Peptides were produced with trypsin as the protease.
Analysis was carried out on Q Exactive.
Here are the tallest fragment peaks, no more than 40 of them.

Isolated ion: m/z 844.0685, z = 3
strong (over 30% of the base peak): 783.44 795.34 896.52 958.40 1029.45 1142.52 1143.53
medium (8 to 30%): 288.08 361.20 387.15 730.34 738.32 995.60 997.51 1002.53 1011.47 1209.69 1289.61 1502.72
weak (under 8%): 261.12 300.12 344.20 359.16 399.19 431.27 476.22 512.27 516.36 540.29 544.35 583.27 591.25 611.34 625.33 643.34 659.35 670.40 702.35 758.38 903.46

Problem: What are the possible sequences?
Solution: N[Deamidated]GDVPVFPTTPYVLAYGFDDWR (very likely, 95%)

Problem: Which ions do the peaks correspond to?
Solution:
y2	361.20
y3	476.22
y4	591.25
y5	738.32
y6	795.34
y7	958.40
y8	1029.45
y9	1142.52
b3	288.08
b4	387.15
b6	583.27
b7	730.34
b10-H2O	1011.47
a4	359.16
internal PY	261.12
internal PVFPTT	643.34
y9 isotope	1143.53

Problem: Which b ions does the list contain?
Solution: b3, b4, b6 and b7.